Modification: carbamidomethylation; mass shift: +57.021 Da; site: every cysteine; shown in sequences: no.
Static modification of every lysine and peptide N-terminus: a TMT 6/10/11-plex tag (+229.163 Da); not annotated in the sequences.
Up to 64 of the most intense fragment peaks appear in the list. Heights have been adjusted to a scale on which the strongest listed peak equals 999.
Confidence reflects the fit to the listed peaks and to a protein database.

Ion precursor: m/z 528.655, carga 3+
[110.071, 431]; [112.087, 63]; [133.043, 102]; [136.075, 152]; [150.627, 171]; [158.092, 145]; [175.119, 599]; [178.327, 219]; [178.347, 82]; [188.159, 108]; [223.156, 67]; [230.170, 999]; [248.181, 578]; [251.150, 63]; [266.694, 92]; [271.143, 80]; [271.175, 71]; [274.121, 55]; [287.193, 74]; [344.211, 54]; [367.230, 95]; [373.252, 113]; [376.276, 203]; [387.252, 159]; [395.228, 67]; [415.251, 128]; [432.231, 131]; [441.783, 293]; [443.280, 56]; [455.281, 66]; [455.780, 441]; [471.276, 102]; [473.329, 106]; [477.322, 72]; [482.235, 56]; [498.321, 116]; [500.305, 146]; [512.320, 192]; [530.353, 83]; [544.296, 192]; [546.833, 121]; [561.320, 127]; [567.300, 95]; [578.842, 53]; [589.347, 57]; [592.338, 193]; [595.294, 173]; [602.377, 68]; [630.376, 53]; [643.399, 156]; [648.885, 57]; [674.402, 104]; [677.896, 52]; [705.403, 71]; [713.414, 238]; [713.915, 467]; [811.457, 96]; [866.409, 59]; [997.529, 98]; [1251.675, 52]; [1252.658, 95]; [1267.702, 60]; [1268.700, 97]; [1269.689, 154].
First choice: KGEHICLIR
Posterior probability: 0.99
Close rivals: -
PTMs: only the fixed ones
Share of listed intensity explained: 41%
Bond coverage: 7 of 8
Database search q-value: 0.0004
Organism: Homo sapiens
Neutral mass: 1582.943 Da
Residues whose order the peaks leave open: G2-E3
Fragment annotation: 175.119 y1+, 561.320 y4+, 674.402 y5+, 811.457 y6+, 997.529 y8+, 387.252 b3++, 455.780 b4++, 512.320 b5++, 592.338 b6++, 648.885 b7++, 158.092 y1-NH3+, 271.175 y2-NH3+, 544.296 y4-NH3+, 110.071 immonium H, 112.087 immonium R-NH3, 133.043 immonium C(cam), 230.170 whole tag

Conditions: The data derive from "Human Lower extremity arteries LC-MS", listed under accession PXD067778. The sample was obtained from Homo sapiens. Conditions of this sample: material: lower extremity artery. Digest: trypsin. Acquisition details: instrument TripleTOF 5600, fragmentation HCD.